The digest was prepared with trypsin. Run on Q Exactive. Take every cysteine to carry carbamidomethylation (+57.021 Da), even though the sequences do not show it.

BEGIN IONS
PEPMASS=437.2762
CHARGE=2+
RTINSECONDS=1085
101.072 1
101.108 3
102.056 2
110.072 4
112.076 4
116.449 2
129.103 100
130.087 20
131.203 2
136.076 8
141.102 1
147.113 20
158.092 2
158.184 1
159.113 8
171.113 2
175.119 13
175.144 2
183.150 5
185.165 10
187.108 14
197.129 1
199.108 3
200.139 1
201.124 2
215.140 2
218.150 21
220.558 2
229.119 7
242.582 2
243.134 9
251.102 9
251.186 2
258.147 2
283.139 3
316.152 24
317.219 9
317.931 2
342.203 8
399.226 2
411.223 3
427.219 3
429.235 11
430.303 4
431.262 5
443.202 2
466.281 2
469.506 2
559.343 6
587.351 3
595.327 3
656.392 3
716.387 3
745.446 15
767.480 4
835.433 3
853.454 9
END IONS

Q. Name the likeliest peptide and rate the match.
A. KSVEIVAK
ID confidence: confident

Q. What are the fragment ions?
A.
mz,ion
101.108,a1
102.056,imm E
129.103,y1-H2O
130.087,y1-NH3
147.113,y1
199.108,b2-NH3
200.139,y2-H2O
201.124,y2-NH3
218.150,y2
316.152,internal SVE
317.219,y3
342.203,internal VEI
427.219,b4-NH3
429.235,internal SVEI
430.303,y4
559.343,y5
656.392,b6
745.446,y7

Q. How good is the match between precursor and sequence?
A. Error in ppm: +5.4 (calculated m/z 437.2738).